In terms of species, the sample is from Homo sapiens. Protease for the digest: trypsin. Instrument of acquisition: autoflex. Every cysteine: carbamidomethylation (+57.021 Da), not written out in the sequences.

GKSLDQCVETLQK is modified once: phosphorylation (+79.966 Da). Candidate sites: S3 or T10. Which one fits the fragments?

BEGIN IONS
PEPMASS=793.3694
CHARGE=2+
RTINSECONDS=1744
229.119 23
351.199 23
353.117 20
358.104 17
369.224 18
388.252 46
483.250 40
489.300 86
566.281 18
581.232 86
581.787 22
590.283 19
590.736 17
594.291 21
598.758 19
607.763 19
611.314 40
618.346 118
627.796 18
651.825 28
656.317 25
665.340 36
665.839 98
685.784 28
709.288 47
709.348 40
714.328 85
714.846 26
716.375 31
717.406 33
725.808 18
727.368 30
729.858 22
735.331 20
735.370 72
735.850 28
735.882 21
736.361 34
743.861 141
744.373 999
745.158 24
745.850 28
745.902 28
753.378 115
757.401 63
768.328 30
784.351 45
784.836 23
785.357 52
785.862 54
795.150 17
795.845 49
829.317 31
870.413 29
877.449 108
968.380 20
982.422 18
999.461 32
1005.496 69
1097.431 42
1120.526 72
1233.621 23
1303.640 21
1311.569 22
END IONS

For b(5) at 581.232, y(5) at 618.346 and y(7) at 877.449, S3 gives a match and placement on T10 gives none. The peptide is GKS[Phospho]LDQCVETLQK, with the modification on S3.

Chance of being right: 99%
Peak assignments: 229.119: internal-LD, 353.117: b(3), 388.252: y(3), 483.250: b(5)-H3PO4, 489.300: y(4), 581.232: b(5), 590.736: b(10)-H2O++, 611.314: b(6)-H3PO4, 618.346: y(5), 651.825: y(11)-H3PO4++, 709.288: b(6), 717.406: y(6), 744.373: precursor-H3PO4++, 784.351: precursor-H2O++, 870.413: b(8)-H3PO4, 877.449: y(7), 968.380: b(8), 999.461: b(9)-H3PO4, 1005.496: y(8), 1097.431: b(9), 1120.526: y(9), 1233.621: y(10), 1311.569: b(11)